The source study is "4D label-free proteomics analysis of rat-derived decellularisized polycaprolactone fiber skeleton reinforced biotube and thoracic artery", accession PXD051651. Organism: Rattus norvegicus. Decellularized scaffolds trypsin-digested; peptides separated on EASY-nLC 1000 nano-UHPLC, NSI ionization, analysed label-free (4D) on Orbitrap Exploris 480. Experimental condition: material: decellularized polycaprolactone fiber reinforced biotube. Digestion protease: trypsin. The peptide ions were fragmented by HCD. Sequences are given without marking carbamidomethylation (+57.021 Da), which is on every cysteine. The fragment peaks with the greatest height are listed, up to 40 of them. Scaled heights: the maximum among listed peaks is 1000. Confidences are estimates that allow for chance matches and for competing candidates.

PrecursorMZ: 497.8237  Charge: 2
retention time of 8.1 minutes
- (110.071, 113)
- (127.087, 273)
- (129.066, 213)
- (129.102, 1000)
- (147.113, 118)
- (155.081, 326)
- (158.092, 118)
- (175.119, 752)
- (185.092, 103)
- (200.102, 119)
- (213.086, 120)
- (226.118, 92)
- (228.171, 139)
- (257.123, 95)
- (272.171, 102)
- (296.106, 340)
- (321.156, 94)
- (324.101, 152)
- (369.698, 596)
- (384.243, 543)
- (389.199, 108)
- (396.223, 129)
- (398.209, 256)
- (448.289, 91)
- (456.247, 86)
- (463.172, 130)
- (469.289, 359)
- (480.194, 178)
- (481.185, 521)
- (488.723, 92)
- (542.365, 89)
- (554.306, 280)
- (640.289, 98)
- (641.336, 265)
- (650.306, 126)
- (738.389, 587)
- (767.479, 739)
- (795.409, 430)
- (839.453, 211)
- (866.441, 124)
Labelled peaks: 129.102 -> y(1)-H2O, 147.113 -> y(1), 228.171 -> b(2), 384.243 -> y(7)++, 448.289 -> y(8)++, 542.365 -> y(5), 767.479 -> y(7)
Proposed peptide: VKPQAVKPK (prob. 98%)
Modifications: none; Chemical formula: C46H83N13O11; Calculated monoisotopic mass: 993.6335 Da; Mass error: -0.7 ppm; Matched intensity: 26%; Cleavages seen: 4 of 8; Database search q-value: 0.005; Observed mass: 993.633 Da